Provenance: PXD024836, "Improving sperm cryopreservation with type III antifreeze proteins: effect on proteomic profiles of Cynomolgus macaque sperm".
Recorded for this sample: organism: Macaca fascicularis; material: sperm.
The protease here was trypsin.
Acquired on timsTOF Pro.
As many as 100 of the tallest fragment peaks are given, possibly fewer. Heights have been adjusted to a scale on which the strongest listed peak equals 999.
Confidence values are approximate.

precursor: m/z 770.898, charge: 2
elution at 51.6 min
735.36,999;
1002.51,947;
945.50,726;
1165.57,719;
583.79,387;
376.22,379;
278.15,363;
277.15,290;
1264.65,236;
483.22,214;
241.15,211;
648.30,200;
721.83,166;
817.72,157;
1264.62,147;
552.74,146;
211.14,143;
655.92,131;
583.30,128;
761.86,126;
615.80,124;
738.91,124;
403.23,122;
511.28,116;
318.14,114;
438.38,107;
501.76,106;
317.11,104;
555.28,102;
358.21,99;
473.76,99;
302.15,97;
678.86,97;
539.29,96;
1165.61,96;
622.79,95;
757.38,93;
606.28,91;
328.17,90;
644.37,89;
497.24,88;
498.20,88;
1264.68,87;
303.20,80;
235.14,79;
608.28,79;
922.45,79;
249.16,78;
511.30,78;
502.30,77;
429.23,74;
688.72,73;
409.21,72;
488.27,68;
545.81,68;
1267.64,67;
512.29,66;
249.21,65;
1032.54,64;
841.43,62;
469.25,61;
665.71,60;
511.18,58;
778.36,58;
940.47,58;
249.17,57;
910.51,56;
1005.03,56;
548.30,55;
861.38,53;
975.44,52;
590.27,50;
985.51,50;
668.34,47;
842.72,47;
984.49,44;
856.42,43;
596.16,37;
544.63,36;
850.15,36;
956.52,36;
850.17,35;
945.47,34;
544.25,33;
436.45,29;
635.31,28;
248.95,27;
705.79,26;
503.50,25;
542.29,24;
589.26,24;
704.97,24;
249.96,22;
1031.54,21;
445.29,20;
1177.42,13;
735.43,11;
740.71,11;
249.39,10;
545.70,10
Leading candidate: LYVYGPLPQTFDK, 0.99
Modified residues: none
Cleavages seen: 7 of 12
Measured neutral mass: 1539.781 Da
Residues whose order the peaks leave open: L1-Y2, P6-L7, P8-Q9, F11-K13
Annotated peaks:
249.16: a2
277.15: b2
318.14: int. YGP
358.21: b3-H2O
376.22: b3
409.21: y3
483.22: int. YVYG
501.76: y9²⁺
539.29: b4
583.30: y10²⁺
735.36: y6
945.50: y8
984.49: y9-H2O
985.51: y9-NH3
1002.51: y9
1031.54: b9
1165.61: y10
1264.65: y11